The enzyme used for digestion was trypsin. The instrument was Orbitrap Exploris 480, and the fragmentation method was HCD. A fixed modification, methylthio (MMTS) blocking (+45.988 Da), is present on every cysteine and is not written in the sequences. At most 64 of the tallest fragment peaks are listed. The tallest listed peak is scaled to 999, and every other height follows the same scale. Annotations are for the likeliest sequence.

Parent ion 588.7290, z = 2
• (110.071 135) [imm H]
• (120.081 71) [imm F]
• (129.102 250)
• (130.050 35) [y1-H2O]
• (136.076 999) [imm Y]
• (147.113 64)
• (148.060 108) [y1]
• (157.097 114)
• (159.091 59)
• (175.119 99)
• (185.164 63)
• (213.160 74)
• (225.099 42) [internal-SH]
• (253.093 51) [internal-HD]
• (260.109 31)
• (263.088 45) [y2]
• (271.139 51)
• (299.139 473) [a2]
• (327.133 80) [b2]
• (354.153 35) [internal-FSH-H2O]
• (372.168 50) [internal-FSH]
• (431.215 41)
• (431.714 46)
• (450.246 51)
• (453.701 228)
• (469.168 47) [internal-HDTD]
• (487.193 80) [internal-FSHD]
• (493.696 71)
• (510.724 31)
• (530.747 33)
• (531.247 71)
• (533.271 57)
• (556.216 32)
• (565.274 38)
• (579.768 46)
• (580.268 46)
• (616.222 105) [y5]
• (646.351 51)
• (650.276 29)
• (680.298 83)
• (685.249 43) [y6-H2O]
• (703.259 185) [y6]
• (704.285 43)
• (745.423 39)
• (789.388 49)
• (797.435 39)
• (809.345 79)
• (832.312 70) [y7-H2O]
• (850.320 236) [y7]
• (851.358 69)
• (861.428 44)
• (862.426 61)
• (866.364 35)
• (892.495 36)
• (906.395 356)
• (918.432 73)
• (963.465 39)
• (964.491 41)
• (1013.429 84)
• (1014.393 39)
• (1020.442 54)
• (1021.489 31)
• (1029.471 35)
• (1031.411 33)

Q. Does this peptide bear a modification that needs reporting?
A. No reportable modification.

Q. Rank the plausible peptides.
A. YYFSHDTDE, 95%

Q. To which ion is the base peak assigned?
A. That peak, m/z 136.076, is imm Y: the immonium ion of tyrosine.

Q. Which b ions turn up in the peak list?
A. b2.